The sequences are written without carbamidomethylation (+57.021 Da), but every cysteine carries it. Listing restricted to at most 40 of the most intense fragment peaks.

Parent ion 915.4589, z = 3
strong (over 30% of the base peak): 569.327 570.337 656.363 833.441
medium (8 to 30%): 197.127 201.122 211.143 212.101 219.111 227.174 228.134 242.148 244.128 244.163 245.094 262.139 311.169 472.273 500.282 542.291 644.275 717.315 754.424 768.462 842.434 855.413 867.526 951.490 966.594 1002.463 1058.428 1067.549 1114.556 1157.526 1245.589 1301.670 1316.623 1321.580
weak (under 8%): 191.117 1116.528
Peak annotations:
- 228.134: int. GVA
- 244.128: b3
- 262.139: y2
- 311.169: int. VPN
- 472.273: y4
- 542.291: b7
- 569.327: y5
- 656.363: y6
- 768.462: b9
- 842.434: y7
- 867.526: b10
- 966.594: b11
- 1002.463: y8
- 1321.580: y11
Hits:
1. SGVAGGILLVVPNVM[Oxidation]GMMCWSPPLDK [80%]
2. SGVAGGILLVVPNVMGM[Oxidation]MCWSPPLDK [5%]
Same sequence; the site is what is uncertain.
Source protein: Glutaminase kidney isoform, mitochondrial (Gls, D3Z7P3)
Protein's organism: Mus musculus

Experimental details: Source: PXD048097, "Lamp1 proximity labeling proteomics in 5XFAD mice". This sample is of Mus musculus origin. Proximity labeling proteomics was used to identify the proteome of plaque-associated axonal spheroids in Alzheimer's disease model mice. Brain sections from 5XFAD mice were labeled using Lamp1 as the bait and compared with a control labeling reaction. The sample: treatment: proximity labeling with Lamp1 bait. The digestion used trypsin. Fragment spectra were generated by HCD and measured on Q Exactive.